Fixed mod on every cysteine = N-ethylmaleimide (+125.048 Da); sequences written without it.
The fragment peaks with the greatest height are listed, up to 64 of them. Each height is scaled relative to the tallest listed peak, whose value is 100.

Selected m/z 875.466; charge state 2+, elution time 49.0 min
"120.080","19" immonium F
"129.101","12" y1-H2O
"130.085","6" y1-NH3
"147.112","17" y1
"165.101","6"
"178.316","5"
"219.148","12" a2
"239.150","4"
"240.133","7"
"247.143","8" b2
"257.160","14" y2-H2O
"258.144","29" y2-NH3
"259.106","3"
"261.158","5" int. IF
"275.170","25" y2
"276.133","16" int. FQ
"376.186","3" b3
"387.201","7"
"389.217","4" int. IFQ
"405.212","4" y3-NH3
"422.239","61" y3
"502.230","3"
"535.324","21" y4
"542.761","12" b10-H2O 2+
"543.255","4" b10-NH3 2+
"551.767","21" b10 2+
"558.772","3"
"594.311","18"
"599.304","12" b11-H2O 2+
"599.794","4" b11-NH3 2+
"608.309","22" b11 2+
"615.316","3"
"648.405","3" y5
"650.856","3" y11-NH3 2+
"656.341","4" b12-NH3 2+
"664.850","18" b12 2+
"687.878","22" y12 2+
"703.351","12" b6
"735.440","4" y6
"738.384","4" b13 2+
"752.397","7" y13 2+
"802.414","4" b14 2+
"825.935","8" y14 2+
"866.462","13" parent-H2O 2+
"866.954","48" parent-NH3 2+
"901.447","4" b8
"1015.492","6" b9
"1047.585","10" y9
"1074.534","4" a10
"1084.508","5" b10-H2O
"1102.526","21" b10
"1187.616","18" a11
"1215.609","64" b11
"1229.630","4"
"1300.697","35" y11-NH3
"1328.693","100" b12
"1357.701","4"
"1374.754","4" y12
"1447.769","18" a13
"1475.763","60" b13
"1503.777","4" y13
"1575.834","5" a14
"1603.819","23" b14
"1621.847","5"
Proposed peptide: VFEGNRPTNSIIFQK, 50%; VFEGNRPTNSILFQK, 50%

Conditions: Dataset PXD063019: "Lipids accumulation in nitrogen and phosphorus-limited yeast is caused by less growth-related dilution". Organisms in this study: Yarrowia lipolytica and Rhodotorula toruloides. Proteolysis was carried out with trypsin. The fragmentation method was HCD.